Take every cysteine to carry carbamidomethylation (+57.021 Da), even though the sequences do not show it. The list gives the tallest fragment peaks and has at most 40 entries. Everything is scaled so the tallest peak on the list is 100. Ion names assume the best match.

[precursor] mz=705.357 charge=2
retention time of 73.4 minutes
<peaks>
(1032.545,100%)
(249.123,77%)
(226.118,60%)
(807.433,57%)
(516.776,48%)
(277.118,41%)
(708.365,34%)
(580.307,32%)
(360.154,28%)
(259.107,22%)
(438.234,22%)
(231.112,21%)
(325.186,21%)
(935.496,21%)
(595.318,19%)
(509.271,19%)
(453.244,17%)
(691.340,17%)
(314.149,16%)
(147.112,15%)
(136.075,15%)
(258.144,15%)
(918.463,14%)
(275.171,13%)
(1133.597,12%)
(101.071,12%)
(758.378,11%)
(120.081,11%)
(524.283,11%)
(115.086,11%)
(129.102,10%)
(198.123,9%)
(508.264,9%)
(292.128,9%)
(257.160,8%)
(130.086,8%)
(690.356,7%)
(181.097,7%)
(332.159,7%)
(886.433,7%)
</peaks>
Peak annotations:
Q immonium: 101.071
F immonium: 120.081
y1-H2O: 129.102
y1-NH3: 130.086
Y immonium: 136.075
y1: 147.112
internal PQ-CO: 198.123
internal PQ: 226.118
a2: 249.123
y2-H2O: 257.160
y2-NH3: 258.144
b2-H2O: 259.107
y2: 275.171
b2: 277.118
internal YQ: 292.128
internal PQV: 325.186
b3-H2O: 360.154
y3: 438.234
internal PQVQ: 453.244
y9-NH3^2: 508.264
y4: 509.271
y9^2: 516.776
internal PQVQA: 524.283
y5: 580.307
internal PQVQAA: 595.318
y6-NH3: 691.340
y6: 708.365
y7: 807.433
y8-NH3: 918.463
y8: 935.496
y9: 1032.545
y10: 1133.597
Interpretation: EFTPQVQAAYQK
Confidence in the match: 99%
Mods: none
Formula: C64H96N16O20
Calculated monoisotopic mass: 1408.6987 Da
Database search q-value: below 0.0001
Observed mass: 1408.699 Da
Order taken from the database: E1-F2

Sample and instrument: The study's record names Macaca mulatta and Rattus norvegicus. Sample details: material: dorsolateral prefrontal cortex; time: 15.5 years of age; age group: young; extract: heat-stable fraction, total lysate (unenriched). Digestion of the proteins employed trypsin. Spectra from Q Exactive.